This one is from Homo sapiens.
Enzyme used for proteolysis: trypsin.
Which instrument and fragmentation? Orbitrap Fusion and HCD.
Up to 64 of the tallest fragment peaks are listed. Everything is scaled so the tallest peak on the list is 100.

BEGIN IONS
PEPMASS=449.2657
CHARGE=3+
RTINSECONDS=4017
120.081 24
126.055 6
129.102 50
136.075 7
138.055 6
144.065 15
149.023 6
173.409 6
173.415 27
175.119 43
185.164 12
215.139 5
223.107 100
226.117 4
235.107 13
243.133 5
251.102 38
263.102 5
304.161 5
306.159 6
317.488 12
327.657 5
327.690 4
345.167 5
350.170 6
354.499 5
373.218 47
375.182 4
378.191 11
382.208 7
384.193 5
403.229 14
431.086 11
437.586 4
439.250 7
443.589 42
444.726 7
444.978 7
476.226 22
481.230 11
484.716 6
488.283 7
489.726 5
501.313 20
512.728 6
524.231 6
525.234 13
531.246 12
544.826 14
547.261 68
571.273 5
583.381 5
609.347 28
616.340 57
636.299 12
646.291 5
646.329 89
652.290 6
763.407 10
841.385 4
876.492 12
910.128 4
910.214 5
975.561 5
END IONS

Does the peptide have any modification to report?
Negative.

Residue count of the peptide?
Length: 11 residues.

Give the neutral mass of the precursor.
In daltons, 1344.775, from (m/z − 1.00728) × 3.

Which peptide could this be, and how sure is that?
KEIVLFDKPTR
Estimated confidence: 0.99
Close rivals: -

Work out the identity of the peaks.
175.119 = y1 | 373.218 = y3 | 501.313 = y4 | 616.340 = y5 | 763.407 = y6 | 382.208 = y6++ | 876.492 = y7 | 975.561 = y8 | 488.283 = y8++ | 544.826 = y9++ | 609.347 = y10++ | 583.381 = b5 | 443.589 = precursor-NH3+++ | 120.081 = imm. F

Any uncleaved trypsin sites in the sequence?
1, namely after K1.